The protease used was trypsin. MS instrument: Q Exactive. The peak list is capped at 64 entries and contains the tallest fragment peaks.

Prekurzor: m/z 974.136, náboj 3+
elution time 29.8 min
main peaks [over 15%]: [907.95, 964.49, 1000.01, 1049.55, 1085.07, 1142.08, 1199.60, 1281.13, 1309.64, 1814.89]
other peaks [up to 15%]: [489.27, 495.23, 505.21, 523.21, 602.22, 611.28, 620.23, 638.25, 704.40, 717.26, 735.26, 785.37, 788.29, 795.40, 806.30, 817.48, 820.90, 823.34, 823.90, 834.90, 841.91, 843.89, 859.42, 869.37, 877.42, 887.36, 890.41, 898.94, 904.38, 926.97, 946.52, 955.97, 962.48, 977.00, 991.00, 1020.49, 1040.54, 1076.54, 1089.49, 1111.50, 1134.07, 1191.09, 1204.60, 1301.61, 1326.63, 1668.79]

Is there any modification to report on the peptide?
No.

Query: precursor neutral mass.
It comes to 2919.386 Da, via (m/z − 1.00728) × 3.

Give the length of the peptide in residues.
Its length is 29 residues.

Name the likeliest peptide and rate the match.
GGSTGYDNAVALPAGGRGDEEELSKENVK
Posterior probability: 0.99

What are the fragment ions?
489.27 (y4); 704.40 (y6); 817.48 (y7); 946.52 (y8); 1204.60 (y10); 795.40 (y14 2+); 823.90 (y15 2+); 859.42 (y16 2+); 1814.89 (y17); 907.95 (y17 2+); 964.49 (y18 2+); 1000.01 (y19 2+); 1049.55 (y20 2+); 1085.07 (y21 2+); 1142.08 (y22 2+); 1199.60 (y23 2+); 1281.13 (y24 2+); 1309.64 (y25 2+); 638.25 (b7); 1301.61 (y11-H2O); 898.94 (y17-H2O 2+); 955.97 (y18-NH3 2+); 991.00 (y19-H2O 2+); 1040.54 (y20-H2O 2+); 1076.54 (y21-NH3 2+); 1191.09 (y23-NH3 2+); 505.21 (b6-H2O); 620.23 (b7-H2O); 735.26 (b8-NH3); 806.30 (b9-NH3); 904.38 (b10-H2O); 1089.49 (b12-NH3)

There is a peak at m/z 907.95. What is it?
At m/z 907.95: y17 2+, corresponding to the last 17 residues (PAGGRGDEEELSKENVK), charge 2+.

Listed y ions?
y4, y6, y7, y8, y10, y14, y15, y16, y17, y18, y19, y20, y21, y22, y23, y24 and y25.